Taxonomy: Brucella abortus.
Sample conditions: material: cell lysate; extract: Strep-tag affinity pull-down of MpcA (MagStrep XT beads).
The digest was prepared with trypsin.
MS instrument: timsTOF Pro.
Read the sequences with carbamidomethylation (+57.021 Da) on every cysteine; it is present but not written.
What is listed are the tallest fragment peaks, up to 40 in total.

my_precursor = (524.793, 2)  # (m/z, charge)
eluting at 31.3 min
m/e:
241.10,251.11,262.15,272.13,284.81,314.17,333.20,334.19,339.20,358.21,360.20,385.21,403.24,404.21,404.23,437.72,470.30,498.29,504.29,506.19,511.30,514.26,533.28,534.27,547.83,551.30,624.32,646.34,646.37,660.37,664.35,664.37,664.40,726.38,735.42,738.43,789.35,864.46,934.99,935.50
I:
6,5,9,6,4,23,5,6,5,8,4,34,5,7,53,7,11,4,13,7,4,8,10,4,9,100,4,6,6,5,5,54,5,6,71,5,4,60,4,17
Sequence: LAEAIFAASR
Reliability: confident
Modified residues: none
Theoretical neutral mass: 1047.5713 Da
Intensity explained: 64%
Backbone bonds with an ion: 6 of 9
Source protein: PepS, aminopeptidase (pepS, Q57AB6)
Position in protein: 176-185
Taxon: Brucella abortus
Measured neutral mass: 1047.571 Da
Order taken from the database: F6-A8, S9-R10
Fragment assignments: y2 at 262.15; y5 at 551.30; y6 at 664.37; y7 at 735.42; y8 at 864.46; y9 at 935.50; b3 at 314.17; b4 at 385.21; y5-18 at 533.28; y5-17 at 534.27; y6-18 at 646.37